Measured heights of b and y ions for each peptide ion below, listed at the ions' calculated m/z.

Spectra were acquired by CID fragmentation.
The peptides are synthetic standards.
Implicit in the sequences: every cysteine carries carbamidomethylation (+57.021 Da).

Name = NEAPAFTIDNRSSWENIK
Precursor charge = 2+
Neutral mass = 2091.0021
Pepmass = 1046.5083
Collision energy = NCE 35
n	ProductMz	Abund	Annotation
1	924.966	10000	y16 2+
2	889.447	9800	y15 2+
3	1133.570	9399	y9
4	959.447	7998	b9
5	1462.729	2300	y12
6	1248.597	2200	y10
7	916.914	1801	b16 2+
8	503.282	1700	y4
9	1361.681	1700	y11
10	1777.887	1700	y15
11	1589.734	1500	b14
12	973.456	1300	b17 2+
13	1718.777	1300	b15
14	731.336	1100	b7
15	1073.490	1100	b10
16	863.426	1000	y7
17	989.487	1000	y17 2+
18	1229.591	1000	b11
19	374.240	900	y3
20	805.402	900	y13 2+
21	1316.623	900	b12
22	1609.797	900	y13
23	567.289	800	y9 2+
24	776.394	800	y6
25	795.371	800	b14 2+
26	630.288	700	b6
27	1403.655	700	b13
28	1019.527	600	y8
29	315.130	500	b3
30	689.362	500	y5
31	844.420	500	b8
32	1832.820	500	b16
33	859.892	400	b15 2+
34	1680.834	400	y14
35	1945.904	400	b17
36	840.921	300	y14 2+
37	483.220	200	b5
38	615.299	200	b11 2+
39	658.815	200	b12 2+
40	681.344	200	y11 2+
41	702.331	200	b13 2+
42	412.183	100	b4
$$$$

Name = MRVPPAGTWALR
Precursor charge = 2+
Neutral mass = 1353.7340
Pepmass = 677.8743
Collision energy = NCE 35
n	ProductMz	Abund	Annotation
1	968.531	10000	y9
2	1067.600	6499	y10
3	484.769	4900	y9 2+
4	288.149	3601	b2
5	1180.630	2200	b11
6	387.217	1700	b3
7	871.478	1700	y8
8	359.240	1000	y3
9	534.303	900	y10 2+
10	810.429	800	b8
11	996.508	800	b9
12	436.243	700	y8 2+
13	646.367	700	y5
14	703.389	700	y6
15	774.426	600	y7
16	612.354	400	y11 2+
17	652.360	400	b6
18	498.758	300	b9 2+
19	545.319	300	y4
20	590.818	300	b11 2+
21	581.323	200	b5
22	709.381	200	b7
$$$$

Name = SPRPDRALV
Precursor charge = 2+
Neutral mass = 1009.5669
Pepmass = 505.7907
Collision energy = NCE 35
n	ProductMz	Abund	Annotation
1	670.388	10000	y6
2	458.309	8115	y4
3	553.273	7925	b5
4	355.191	5850	b6 2+
5	447.251	4341	b8 2+
6	413.748	3020	y7 2+
7	341.193	2642	b3
8	390.709	2452	b7 2+
9	462.275	1510	y8 2+
10	185.092	566	b2
11	231.170	566	y2
12	573.336	189	y5
$$$$

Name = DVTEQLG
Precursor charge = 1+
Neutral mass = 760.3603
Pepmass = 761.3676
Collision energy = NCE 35
n	ProductMz	Abund	Annotation
1	686.336	10000	b6
2	573.251	1801	b5
3	445.193	400	b4
4	547.272	400	y5
5	317.182	300	y3
6	646.341	200	y6
7	446.225	100	y4
$$$$

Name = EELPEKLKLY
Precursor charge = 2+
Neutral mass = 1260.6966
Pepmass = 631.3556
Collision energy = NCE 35
n	ProductMz	Abund	Annotation
1	890.535	10000	y7
2	502.313	7607	y8 2+
3	445.771	5000	y7 2+
4	540.819	4783	b9 2+
5	967.546	2827	b8
6	259.092	2610	b2
7	295.165	2391	y2
8	423.260	1087	y3
9	566.834	1087	y9 2+
10	1003.619	1087	y8
11	372.177	870	b3
12	664.439	870	y5
13	839.451	870	b7
14	536.344	652	y4
15	363.687	435	b6 2+
16	484.277	435	b8 2+
17	793.482	435	y6
18	1080.630	217	b9
$$$$

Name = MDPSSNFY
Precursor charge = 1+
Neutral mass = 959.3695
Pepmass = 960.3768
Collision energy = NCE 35
n	ProductMz	Abund	Annotation
1	779.303	10000	b7
2	714.309	9502	y6
3	632.234	1400	b6
4	518.192	300	b5
5	530.225	200	y4
6	829.336	200	y7
7	329.150	100	y2
8	443.193	100	y3
$$$$

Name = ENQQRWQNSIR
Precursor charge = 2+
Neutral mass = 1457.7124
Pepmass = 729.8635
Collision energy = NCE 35
n	ProductMz	Abund	Annotation
1	665.342	10000	y10 2+
2	803.416	4600	y6
3	1284.608	3601	b10
4	656.311	3000	b5
5	617.337	1600	y5
6	489.278	1300	y4
7	970.449	1100	b7
8	375.235	800	y3
9	608.321	800	y9 2+
10	1171.524	800	b9
11	842.390	700	b6
12	1084.492	700	b8
13	544.291	500	y8 2+
14	586.266	500	b9 2+
15	642.808	500	b10 2+
16	480.262	400	y7 2+
17	288.203	300	y2
18	485.728	300	b7 2+
19	309.172	200	y5 2+
20	372.151	200	b3
21	500.210	200	b4
22	244.093	100	b2
23	402.212	100	y6 2+
24	542.750	100	b8 2+
25	959.517	100	y7
$$$$

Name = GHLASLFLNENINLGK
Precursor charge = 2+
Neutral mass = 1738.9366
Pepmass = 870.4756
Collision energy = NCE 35
n	ProductMz	Abund	Annotation
1	901.474	10000	y8
2	1161.626	9375	y10
3	839.477	8750	b8
4	1014.558	7710	y9
5	726.393	7085	b7
6	579.325	6460	b6
7	431.261	4583	y4
8	658.388	3958	y6
9	308.172	3333	b3
10	787.431	2917	y7
11	1309.690	2708	b12
12	1361.742	2708	y12
13	1432.779	2708	y13
14	379.209	2500	b4
15	841.965	2291	y15 2+
16	1082.563	2291	b10
17	1274.710	2084	y11
18	544.345	1875	y5
19	953.520	1875	b9
20	466.241	1666	b5
21	317.218	1250	y3
22	773.435	1250	y14 2+
23	1536.817	1250	b14
24	581.317	833	y10 2+
25	797.423	833	b15 2+
26	1196.606	833	b11
27	1423.733	833	b13
28	1545.864	833	y14
29	681.375	625	y12 2+
30	637.859	417	y11 2+
31	712.370	417	b13 2+
32	655.349	208	b12 2+
33	768.912	208	b14 2+
34	1593.838	208	b15
$$$$

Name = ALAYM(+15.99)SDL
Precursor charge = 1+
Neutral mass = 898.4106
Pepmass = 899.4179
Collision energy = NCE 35
n	ProductMz	Abund	Annotation
1	768.323	10000	b7
2	644.260	5200	y5
3	566.264	4099	b5
4	715.297	3101	y6
5	481.196	2200	y4
6	653.296	1700	b6
7	419.229	400	b4
8	828.381	400	y7
$$$$

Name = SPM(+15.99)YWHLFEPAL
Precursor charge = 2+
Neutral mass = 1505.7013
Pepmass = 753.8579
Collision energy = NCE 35
n	ProductMz	Abund	Annotation
1	1207.524	10000	b9
2	688.311	6602	b11 2+
3	300.192	4199	y3
4	1078.481	2500	b8
5	652.792	2000	b10 2+
6	689.387	1500	y6
7	429.234	800	y4
8	604.266	600	b9 2+
9	710.342	600	y11 2+
10	826.446	600	y7
11	931.413	600	b7
12	681.270	400	b5
13	1012.525	400	y8
14	818.329	300	b6
15	1175.588	300	y9
16	495.191	200	b4
17	576.303	200	y5
18	588.298	100	y9 2+
19	661.816	100	y10 2+
$$$$

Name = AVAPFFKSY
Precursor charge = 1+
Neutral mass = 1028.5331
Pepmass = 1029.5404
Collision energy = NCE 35
n	ProductMz	Abund	Annotation
1	788.398	10000	y6
2	848.466	5200	b8
3	633.340	4099	b6
4	859.435	3799	y7
5	544.277	1100	y4
6	761.434	900	b7
7	397.208	600	y3
8	486.271	400	b5
9	691.345	200	y5
$$$$

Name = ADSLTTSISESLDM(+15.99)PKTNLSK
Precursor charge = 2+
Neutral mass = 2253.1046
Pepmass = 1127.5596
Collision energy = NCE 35
n	ProductMz	Abund	Annotation
1	934.503	10000	y8
2	1465.720	7300	y13
3	1034.528	6899	y19 2+
4	787.467	6201	y7
5	1249.646	4500	y11
6	1049.530	3301	y9
7	1320.617	2200	b13
8	1378.688	1600	y12
9	1578.804	1600	y14
10	1665.836	1600	y15
11	1054.507	1500	b20 2+
12	1092.505	1400	b11
13	562.320	1100	y5
14	789.399	1100	b8
15	1162.614	1100	y10
16	1005.474	1000	b10
17	690.414	800	y6
18	1766.884	800	y16
19	461.272	700	y4
20	833.422	700	y15 2+
21	1010.991	700	b19 2+
22	1467.652	700	b14
23	1867.932	700	y17
24	1793.847	600	b17
25	991.012	500	y18 2+
26	589.283	400	b6
27	876.431	400	b9
28	883.946	400	y16 2+
29	954.449	400	b18 2+
30	1907.890	400	b18
31	689.848	300	y12 2+
32	733.364	300	y13 2+
33	625.326	200	y11 2+
34	676.315	200	b7
35	897.427	200	b17 2+
36	387.187	100	b4
37	488.235	100	b5
38	1692.800	100	b16
$$$$